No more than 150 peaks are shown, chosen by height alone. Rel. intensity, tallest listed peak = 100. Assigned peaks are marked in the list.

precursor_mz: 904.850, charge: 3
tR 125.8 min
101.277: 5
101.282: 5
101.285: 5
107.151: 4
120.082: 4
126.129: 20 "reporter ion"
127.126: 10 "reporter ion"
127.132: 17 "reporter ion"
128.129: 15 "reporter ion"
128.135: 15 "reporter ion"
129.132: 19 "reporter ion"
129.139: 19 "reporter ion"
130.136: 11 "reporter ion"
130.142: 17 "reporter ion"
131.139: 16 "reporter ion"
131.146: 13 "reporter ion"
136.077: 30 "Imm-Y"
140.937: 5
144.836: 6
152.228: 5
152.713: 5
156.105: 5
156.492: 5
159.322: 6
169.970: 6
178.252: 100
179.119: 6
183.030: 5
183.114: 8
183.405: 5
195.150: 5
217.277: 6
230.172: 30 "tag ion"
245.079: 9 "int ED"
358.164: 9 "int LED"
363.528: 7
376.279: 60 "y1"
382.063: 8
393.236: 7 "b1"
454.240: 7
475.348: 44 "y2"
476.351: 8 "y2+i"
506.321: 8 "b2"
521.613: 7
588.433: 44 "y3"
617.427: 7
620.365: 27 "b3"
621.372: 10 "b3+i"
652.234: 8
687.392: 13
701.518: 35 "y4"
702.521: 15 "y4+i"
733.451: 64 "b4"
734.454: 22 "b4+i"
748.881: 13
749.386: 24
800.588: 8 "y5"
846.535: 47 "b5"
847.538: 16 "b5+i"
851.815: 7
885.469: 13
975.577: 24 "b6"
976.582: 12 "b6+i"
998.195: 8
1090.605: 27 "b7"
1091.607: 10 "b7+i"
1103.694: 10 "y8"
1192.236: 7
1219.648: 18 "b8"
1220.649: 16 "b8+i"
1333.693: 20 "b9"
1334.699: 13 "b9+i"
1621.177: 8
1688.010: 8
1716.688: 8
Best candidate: [+229.1629]-YLNILEDENYLSESVILVK[+229.1629] [confident, 99%]
Chemical formula: C119[13C]8H204N24[15N]2O38
Calculated monoisotopic mass: 2711.5039 Da
Share of listed intensity explained: 70%
From protein: Radical SAM domain protein (Dhaf_4178, B8FTU4)
Position in protein: 12-30
Protein's organism: Desulfitobacterium hafniense
Neutral mass: 2711.528 Da

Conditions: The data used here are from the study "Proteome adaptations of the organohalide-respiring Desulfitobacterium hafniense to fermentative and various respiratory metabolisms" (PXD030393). Material from Desulfitobacterium hafniense DCB-2 was analysed. The digestion used trypsin. Recorded with HCD fragmentation (instrument: Orbitrap Fusion Lumos).